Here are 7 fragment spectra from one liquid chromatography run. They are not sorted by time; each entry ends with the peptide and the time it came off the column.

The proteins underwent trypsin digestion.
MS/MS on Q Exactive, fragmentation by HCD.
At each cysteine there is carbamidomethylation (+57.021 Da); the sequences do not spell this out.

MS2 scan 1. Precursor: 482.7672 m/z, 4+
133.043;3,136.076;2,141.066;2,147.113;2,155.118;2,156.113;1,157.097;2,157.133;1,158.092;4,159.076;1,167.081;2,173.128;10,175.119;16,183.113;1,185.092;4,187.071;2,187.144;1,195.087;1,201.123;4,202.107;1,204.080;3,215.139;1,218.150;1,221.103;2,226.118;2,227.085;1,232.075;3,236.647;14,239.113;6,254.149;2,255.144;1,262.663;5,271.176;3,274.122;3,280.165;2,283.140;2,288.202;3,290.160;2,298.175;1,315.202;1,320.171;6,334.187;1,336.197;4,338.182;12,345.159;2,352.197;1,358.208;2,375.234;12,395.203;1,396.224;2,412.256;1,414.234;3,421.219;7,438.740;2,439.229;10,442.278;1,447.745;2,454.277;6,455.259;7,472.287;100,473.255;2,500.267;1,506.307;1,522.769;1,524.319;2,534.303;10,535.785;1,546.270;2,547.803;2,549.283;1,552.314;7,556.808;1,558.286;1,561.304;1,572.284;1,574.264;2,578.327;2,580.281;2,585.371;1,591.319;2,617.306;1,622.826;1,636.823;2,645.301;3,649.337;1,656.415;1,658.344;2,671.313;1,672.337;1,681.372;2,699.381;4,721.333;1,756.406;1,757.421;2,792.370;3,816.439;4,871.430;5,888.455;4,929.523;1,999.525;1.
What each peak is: [(472.29, "y4"), (175.12, "y1"), (236.65, "y4(2+)"), (375.23, "y3"), (338.18, "b3"), (439.23, "b4"), (173.13, "a2"), (534.30, "b5-H2O"), (455.26, "y4-NH3"), (421.22, "b4-H2O"), (552.31, "b5"), (239.11, "int(HT)"), (320.17, "b3-H2O"), (454.28, "y4-H2O"), (871.43, "b8"), (699.38, "b6"), (201.12, "b2"), (185.09, "int(PS)"), (158.09, "y1-NH3"), (816.44, "y7"), (271.18, "y2-NH3"), (274.12, "int(LC)"), (133.04, "Imm-C(cam)"), (204.08, "int(CA-CO)"), (288.20, "y2"), (232.08, "int(CA)"), (414.23, "int(GDKL)"), (636.82, "b11(2+)"), (345.16, "int(LCA)"), (221.10, "int(HT-H2O)"), (681.37, "b6-H2O"), (358.21, "y3-NH3"), (280.17, "int(IPS-H2O)"), (167.08, "int(PS-H2O)"), (524.32, "a5"), (547.80, "b10-H2O(2+)"), (473.26, "int(KLCA)"), (157.10, "int(PS-CO)"), (585.37, "y5"), (187.14, "int(TL-CO)"), (999.53, "b9"), (929.52, "y8"), (500.27, "b9(2+)"), (672.34, "b12(2+)"), (556.81, "b10(2+)"), (183.11, "b2-H2O"), (352.20, "int(IHT)"), (334.19, "int(IHT-H2O)"), (756.41, "b7"), (298.18, "int(IPS)"), (215.14, "int(TL)")]
ID: SIHTLFGDKLCAIPSLR
ID confidence: 0.99
tR = 29.1 min

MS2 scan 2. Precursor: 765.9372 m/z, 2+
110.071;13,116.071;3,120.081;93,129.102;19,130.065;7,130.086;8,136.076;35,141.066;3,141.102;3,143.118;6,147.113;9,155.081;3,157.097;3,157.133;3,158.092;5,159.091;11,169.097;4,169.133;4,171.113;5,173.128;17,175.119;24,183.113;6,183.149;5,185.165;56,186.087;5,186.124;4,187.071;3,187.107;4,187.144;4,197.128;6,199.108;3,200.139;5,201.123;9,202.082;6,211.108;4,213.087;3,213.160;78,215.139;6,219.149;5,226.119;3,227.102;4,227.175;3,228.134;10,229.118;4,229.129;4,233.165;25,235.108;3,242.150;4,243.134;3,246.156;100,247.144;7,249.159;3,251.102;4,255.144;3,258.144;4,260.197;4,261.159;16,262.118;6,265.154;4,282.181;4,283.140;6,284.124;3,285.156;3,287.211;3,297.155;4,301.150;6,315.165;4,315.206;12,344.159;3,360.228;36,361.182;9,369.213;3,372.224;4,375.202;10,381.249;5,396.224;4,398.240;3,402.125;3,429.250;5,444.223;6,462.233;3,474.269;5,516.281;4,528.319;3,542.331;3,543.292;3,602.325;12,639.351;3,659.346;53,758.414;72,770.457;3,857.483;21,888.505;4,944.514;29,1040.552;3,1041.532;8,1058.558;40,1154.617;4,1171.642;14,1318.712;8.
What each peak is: [(246.16, "y2"), (120.08, "Imm-F"), (213.16, "b2"), (758.41, "y8"), (185.17, "a2"), (659.35, "y7"), (1058.56, "y11"), (360.23, "b3"), (944.51, "y10"), (233.17, "int(FL-CO)"), (175.12, "y1"), (857.48, "y9"), (129.10, "int(VG-CO)"), (261.16, "int(FL)"), (1171.64, "y12"), (602.33, "y6"), (375.20, "int(FLN)"), (228.13, "int(LN)"), (201.12, "int(ID-CO)"), (361.18, "y3"), (1041.53, "y11-NH3"), (1318.71, "y13"), (247.14, "int(VF)"), (202.08, "int(NS)"), (301.15, "int(NSV)"), (283.14, "int(NSV-H2O)"), (158.09, "y1-NH3"), (474.27, "y4"), (219.15, "int(VF-CO)"), (186.09, "int(GGA)"), (200.14, "int(LN-CO)"), (429.25, "y9(2+)"), (242.15, "int(GAI)"), (297.16, "int(LNS-H2O)"), (169.10, "int(SV-H2O)"), (315.17, "int(LNS)"), (187.11, "int(SV)"), (229.13, "y2-NH3"), (229.12, "int(ID)"), (1154.62, "y12-NH3"), (285.16, "int(VGGA)"), (344.16, "y3-NH3"), (462.23, "int(FLNS)"), (187.07, "int(DA)"), (1040.55, "y11-H2O"), (157.10, "int(VG)")]
ID: LVFLNSVVGGAIDAR
ID confidence: 0.99
tR = 40.8 min

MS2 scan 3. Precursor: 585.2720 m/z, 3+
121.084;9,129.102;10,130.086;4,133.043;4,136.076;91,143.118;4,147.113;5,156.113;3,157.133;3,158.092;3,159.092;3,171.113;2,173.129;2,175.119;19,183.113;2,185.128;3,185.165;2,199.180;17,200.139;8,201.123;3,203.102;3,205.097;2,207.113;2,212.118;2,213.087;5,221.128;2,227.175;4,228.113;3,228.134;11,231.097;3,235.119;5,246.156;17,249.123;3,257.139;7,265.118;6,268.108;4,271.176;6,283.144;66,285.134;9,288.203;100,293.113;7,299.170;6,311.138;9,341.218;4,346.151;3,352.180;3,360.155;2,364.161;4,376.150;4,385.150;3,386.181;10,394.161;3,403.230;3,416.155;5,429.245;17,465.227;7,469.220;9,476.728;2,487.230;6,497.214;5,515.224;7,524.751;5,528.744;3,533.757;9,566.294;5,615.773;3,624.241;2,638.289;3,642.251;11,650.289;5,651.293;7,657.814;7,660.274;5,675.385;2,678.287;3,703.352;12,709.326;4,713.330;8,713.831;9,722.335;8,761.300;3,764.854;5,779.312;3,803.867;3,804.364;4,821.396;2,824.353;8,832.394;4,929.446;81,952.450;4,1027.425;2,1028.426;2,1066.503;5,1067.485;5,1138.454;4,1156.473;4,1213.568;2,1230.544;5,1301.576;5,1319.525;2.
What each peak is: [(288.20, "y2"), (136.08, "Imm-Y"), (929.45, "y7"), (283.14, "a2"), (175.12, "y1"), (703.35, "y5"), (642.25, "int(PEHYD)"), (386.18, "int(TFH)"), (713.83, "y11-H2O(2+) 13C"), (533.76, "y8(2+)"), (311.14, "b2"), (285.13, "int(FH)"), (722.34, "y11(2+)"), (713.33, "y11-H2O(2+)"), (465.23, "y7(2+)"), (293.11, "int(YE)"), (515.22, "int(ETFH)"), (257.14, "int(FH-CO)"), (657.81, "y10(2+)"), (271.18, "y2-NH3"), (265.12, "int(YE-CO)"), (1066.50, "y8"), (566.29, "y4"), (213.09, "int(ET-H2O)"), (235.12, "int(HP)"), (524.75, "y8-H2O(2+)"), (416.16, "int(HYD)"), (832.39, "y6"), (364.16, "int(HPE)"), (804.36, "y12(2+) 13C"), (376.15, "int(YET-H2O)"), (352.18, "y5(2+)"), (158.09, "y1-NH3"), (403.23, "y3"), (803.87, "y12(2+)"), (346.15, "int(HPE-H2O)"), (231.10, "int(ET)"), (249.12, "int(TF)"), (394.16, "int(YET)"), (203.10, "int(ET-CO)"), (1213.57, "y9"), (221.13, "int(TF-CO)")]
ID: FYETFHPEHYDLR
ID confidence: 0.99
tR = 18.2 min

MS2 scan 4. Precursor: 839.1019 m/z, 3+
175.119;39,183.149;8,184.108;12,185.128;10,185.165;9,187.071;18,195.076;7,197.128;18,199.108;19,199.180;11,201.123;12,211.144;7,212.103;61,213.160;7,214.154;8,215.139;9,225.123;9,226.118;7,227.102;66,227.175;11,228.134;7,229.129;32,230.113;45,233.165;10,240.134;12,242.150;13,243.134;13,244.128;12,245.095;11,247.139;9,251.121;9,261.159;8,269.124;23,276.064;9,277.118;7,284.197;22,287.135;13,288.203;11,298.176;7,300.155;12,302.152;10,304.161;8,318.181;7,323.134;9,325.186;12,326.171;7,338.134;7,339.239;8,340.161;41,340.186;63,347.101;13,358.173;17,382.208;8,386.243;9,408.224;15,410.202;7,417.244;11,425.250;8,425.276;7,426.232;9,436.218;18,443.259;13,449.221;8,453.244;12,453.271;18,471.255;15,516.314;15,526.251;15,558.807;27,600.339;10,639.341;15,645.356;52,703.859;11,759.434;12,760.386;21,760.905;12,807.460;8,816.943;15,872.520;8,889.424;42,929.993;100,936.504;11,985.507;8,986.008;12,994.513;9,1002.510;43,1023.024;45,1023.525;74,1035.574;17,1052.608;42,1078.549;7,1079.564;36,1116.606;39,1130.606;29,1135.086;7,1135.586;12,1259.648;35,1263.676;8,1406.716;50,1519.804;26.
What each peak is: [(929.99, "y15(2+)"), (1023.53, "y17(2+) 13C"), (227.10, "int(EP)"), (340.19, "int(PEL)"), (212.10, "b3-H2O"), (645.36, "y5"), (1406.72, "y11"), (1023.02, "y17(2+)"), (230.11, "b3"), (1002.51, "y8"), (889.42, "y7"), (340.16, "b4-H2O"), (175.12, "y1"), (1079.56, "y18(2+)"), (1259.65, "y10"), (1130.61, "y9"), (1519.80, "y12"), (760.39, "y6"), (199.11, "int(EP-CO)"), (187.07, "int(GE)"), (453.27, "int(PELL)"), (358.17, "b4"), (516.31, "y4"), (471.26, "b5"), (816.94, "y13(2+)"), (242.15, "int(QL)"), (287.14, "y2-NH3"), (443.26, "a5"), (243.13, "int(EL)"), (986.01, "y16-NH3(2+)"), (300.16, "int(LGE)"), (453.24, "b5-H2O"), (1135.59, "y19-NH3(2+) 13C"), (417.24, "y3"), (199.18, "int(LL-CO)"), (703.86, "y11(2+)"), (227.18, "int(LL)"), (600.34, "int(PELLF)"), (233.17, "int(LF-CO)"), (215.14, "int(EL-CO)"), (185.17, "int(VI-CO)"), (225.12, "int(EL-H2O)"), (994.51, "y16(2+)"), (214.15, "int(QL-CO)"), (304.16, "y2"), (261.16, "int(LF)"), (985.51, "y16-H2O(2+)"), (213.16, "int(VI)"), (1135.09, "y19-NH3(2+)"), (277.12, "int(FE)")]
ID: AGTQLGEPELLFEKIEDEVIER
ID confidence: 0.99
tR = 53.8 min

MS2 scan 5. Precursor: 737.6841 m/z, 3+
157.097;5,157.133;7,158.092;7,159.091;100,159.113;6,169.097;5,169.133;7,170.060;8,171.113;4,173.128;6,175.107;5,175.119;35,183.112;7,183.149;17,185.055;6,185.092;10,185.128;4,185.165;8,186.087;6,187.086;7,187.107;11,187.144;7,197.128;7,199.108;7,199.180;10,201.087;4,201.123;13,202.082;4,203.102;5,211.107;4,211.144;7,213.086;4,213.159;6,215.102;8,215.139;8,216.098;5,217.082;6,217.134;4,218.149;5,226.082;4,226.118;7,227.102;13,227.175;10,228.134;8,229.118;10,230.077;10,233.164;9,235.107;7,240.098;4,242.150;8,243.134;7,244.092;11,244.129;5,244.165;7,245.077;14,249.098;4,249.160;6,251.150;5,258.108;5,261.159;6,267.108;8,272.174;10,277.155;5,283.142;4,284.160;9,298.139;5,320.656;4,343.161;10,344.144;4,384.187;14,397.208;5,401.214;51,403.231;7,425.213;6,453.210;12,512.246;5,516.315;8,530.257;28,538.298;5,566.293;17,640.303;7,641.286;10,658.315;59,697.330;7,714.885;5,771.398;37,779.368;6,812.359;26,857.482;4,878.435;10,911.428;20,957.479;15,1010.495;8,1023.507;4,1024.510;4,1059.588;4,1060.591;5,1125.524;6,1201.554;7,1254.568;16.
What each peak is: [(159.09, "Imm-W"), (658.32, "y5"), (401.21, "y3"), (771.40, "y6"), (175.12, "y1"), (530.26, "y4"), (812.36, "b7"), (911.43, "b8"), (566.29, "b5"), (1254.57, "b11"), (957.48, "y7"), (245.08, "int(DE)"), (384.19, "y3-NH3"), (227.10, "int(EP)"), (201.12, "int(VE-CO)"), (453.21, "b4"), (187.11, "b2"), (641.29, "y5-NH3"), (229.12, "int(VE)"), (215.10, "int(DV)"), (242.15, "int(IQ)"), (267.11, "int(EH)"), (1010.50, "b9"), (1201.55, "y9"), (199.11, "int(EP-CO)"), (640.30, "y5-H2O"), (697.33, "b6"), (158.09, "y1-NH3"), (159.11, "a2"), (1125.52, "b10"), (425.21, "a4"), (217.08, "int(DE-CO)"), (512.25, "y4-H2O"), (258.11, "int(QE)"), (251.15, "int(HL)"), (538.30, "a5"), (298.14, "b3-H2O"), (169.10, "b2-H2O"), (320.66, "y5-H2O(2+)"), (211.11, "int(VE-H2O)"), (249.10, "int(EH-H2O)"), (240.10, "int(QE-H2O)"), (344.14, "int(VDE)")]
ID: SVEHLMDVVDEWIQEPER
ID confidence: 0.99
tR = 50.5 min

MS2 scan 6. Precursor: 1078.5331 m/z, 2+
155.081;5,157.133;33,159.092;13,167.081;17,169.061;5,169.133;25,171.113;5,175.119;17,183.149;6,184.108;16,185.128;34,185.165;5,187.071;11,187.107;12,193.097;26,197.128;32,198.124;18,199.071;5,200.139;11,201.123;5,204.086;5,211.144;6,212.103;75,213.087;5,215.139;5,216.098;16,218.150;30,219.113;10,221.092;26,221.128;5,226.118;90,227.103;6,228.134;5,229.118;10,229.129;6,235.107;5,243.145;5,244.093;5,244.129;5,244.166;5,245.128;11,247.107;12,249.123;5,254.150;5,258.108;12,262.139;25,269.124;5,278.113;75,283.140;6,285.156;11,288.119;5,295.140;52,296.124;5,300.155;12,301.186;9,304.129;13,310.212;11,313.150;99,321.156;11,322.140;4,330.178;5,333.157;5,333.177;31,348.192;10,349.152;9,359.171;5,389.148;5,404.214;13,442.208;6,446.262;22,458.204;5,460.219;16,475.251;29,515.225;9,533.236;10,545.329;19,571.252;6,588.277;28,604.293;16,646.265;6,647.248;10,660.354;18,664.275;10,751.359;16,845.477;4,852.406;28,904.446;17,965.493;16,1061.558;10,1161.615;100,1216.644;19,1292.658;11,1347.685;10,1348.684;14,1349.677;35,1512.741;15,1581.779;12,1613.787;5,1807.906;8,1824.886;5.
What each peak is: [(1161.62, "y11"), (313.15, "int(PNT)"), (295.14, "int(PNT-H2O)"), (1349.68, "y13"), (185.13, "b2"), (157.13, "a2"), (218.15, "y2"), (475.25, "y5"), (852.41, "y8"), (965.49, "y9"), (460.22, "int(FPNT)"), (751.36, "y7"), (604.29, "y6"), (1512.74, "y14"), (304.13, "int(TYG-H2O)"), (404.21, "y4"), (258.11, "int(EAG)"), (310.21, "int(PVI)"), (200.14, "y2-H2O"), (1292.66, "y12"), (533.24, "int(PNTYG)"), (664.28, "int(PNTYGM)"), (359.17, "int(FPN)"), (1824.89, "y17"), (1613.79, "y15"), (201.12, "y2-NH3"), (322.14, "int(TYG)")]
ID: ALFPNTYGMPVITFEAGEAK
ID confidence: 0.90
tR = 49.5 min

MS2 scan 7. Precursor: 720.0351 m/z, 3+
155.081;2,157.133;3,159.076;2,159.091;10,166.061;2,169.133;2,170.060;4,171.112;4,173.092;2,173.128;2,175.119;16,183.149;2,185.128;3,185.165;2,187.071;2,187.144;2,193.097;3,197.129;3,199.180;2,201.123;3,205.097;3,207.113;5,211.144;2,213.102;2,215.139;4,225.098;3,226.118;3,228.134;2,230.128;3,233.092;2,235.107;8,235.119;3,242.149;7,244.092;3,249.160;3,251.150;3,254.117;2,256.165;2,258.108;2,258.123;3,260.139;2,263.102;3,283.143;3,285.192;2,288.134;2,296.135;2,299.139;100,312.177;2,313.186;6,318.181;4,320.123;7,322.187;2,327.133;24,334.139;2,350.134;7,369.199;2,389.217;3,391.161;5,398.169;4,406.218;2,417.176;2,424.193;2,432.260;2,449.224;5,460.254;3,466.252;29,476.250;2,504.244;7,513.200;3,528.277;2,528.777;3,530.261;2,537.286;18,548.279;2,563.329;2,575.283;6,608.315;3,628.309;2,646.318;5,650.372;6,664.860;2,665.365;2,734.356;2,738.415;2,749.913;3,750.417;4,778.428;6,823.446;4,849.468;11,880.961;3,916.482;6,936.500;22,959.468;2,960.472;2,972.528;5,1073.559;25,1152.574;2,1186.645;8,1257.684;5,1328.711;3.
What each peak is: [(299.14, "a2"), (466.25, "y4"), (1073.56, "y10"), (327.13, "b2"), (936.50, "y9"), (537.29, "y5"), (175.12, "y1"), (849.47, "y8"), (235.11, "int(YA)"), (1186.65, "y11"), (242.15, "int(QL)"), (350.13, "int(YAD)"), (320.12, "int(DFG)"), (916.48, "y18(2+)"), (650.37, "y6"), (778.43, "y7"), (313.19, "int(AQL)"), (1257.68, "y12"), (391.16, "int(ADFG)"), (207.11, "int(YA-CO)"), (449.22, "y4-NH3"), (171.11, "int(GL)"), (823.45, "y16(2+)"), (318.18, "int(FGL)"), (398.17, "b3"), (750.42, "y15(2+) 13C"), (225.10, "int(HS)"), (749.91, "y15(2+)"), (226.12, "int(APG)"), (389.22, "int(FGLA)"), (263.10, "int(DF)"), (185.13, "int(LA)"), (1328.71, "y13"), (205.10, "int(FG)"), (513.20, "b4"), (157.13, "int(LA-CO)"), (880.96, "y17(2+)"), (251.15, "int(IH)"), (665.37, "y13(2+) 13C"), (664.86, "y13(2+)"), (155.08, "int(PG)"), (334.14, "int(ADF)"), (424.19, "int(HSAQ)"), (256.17, "int(LAA)"), (369.20, "y3"), (187.07, "int(AD)"), (159.08, "int(SA)"), (322.19, "int(AIH)"), (296.14, "int(HSA)"), (312.18, "y2"), (528.28, "y10-H2O(2+)")]
ID: YYADFGLAAIHSAQLAPGHR
ID confidence: 0.99
tR = 26.7 min